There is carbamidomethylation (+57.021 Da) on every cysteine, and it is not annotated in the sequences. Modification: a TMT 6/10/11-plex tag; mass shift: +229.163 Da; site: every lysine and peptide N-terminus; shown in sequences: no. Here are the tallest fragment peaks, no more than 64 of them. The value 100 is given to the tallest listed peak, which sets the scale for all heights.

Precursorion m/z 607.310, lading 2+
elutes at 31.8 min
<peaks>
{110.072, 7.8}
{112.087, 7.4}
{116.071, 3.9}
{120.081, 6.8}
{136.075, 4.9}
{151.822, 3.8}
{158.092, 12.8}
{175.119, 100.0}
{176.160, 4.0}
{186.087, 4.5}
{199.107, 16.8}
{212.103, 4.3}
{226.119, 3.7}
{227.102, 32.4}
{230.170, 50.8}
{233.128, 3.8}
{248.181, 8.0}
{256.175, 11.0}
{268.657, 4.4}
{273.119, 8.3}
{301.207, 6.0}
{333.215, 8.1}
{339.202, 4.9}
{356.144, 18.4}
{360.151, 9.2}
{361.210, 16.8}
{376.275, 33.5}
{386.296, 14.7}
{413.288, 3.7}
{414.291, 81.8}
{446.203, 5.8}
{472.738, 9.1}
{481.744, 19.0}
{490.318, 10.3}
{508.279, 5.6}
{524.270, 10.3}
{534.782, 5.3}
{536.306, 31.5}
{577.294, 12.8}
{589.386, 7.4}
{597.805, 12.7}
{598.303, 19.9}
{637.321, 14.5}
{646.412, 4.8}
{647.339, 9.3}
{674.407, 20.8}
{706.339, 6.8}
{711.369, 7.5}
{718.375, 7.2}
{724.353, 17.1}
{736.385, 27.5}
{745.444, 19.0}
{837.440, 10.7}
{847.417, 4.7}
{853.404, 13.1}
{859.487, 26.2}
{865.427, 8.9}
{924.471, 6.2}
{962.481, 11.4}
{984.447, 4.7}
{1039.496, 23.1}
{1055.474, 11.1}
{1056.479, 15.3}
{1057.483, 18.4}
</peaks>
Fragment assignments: 175.12 is y1 +R, 577.29 is y5, 706.34 is y6 +E, 853.40 is y7 +F, 361.21 is b1 +M, 508.28 is b2 +F, 637.32 is b3 +E, 724.35 is b4 +S, 837.44 is b5 +L, 924.47 is b6 +S, 1039.50 is b7 +D, 158.09 is y1-17, 273.12 is y2-17, 360.15 is y3-17, 333.22 is a1, 598.30 is p-18^2+, 112.09 is imm R-17, 120.08 is imm F, 230.17 is whole tag
Peptide: MFESLSDR (secure, 99%)
Mods: only the fixed ones | Elemental formula: C49[13C]4H85N12[15N]O17S | Intensity explained: 37% | Bonds covered: 7 of 7 | From protein: Signal recognition particle protein (ffh, A0A6P1ZKA0) | Location: 1-8 | Precursor neutral mass: 1212.605 Da | Order not fixed by the main ion series: none

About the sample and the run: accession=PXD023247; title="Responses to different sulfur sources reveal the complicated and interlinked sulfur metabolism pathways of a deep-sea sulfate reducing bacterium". Derived from Oceanidesulfovibrio marinus. Sample conditions: run type: fraction series; strain: CS1; material: cells. Digestion was done with trypsin. Fragment spectra were generated by HCD and measured on Q Exactive Plus.